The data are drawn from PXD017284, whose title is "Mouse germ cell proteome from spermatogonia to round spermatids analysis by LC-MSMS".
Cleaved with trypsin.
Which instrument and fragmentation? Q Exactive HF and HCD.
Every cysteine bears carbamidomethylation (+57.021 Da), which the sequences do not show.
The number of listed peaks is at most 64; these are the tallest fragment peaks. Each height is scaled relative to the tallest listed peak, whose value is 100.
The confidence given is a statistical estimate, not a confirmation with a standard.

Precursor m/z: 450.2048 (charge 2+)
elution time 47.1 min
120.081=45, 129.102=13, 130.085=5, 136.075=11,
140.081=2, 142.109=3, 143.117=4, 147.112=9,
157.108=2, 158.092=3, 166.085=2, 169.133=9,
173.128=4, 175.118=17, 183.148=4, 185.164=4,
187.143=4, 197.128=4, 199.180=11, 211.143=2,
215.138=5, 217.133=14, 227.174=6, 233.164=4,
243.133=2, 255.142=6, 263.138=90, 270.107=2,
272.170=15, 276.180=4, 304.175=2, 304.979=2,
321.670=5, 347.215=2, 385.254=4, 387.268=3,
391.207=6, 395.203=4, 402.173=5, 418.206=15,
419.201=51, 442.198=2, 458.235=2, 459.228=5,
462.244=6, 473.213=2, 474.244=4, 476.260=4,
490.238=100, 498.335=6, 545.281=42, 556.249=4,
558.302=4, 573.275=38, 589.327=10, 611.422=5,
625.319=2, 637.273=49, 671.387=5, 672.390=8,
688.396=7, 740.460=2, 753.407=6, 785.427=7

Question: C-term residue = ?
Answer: That is phenylalanine (F).

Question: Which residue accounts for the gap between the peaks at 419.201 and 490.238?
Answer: Taking the difference yields 71.037, in agreement with alanine (A), residue mass 71.037.

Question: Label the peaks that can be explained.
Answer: [(166.085, "y1+ +F"), (263.138, "y2+ +P"), (304.175, "b2+ +RF"), (419.201, "b3+ +D"), (490.238, "b4+ +A"), (637.273, "b5+ +M[Oxidation]"), (402.173, "b3-NH3+"), (473.213, "b4-NH3+"), (573.275, "b5-CH4SO+"), (276.180, "a2+"), (391.207, "a3+"), (462.244, "a4+"), (418.206, "precursor-CH4SO++"), (120.081, "immonium F")]

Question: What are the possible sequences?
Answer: RFDAM[Oxidation]PF
Confidence: 0.98

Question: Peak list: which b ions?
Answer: b2, b3, b4 and b5.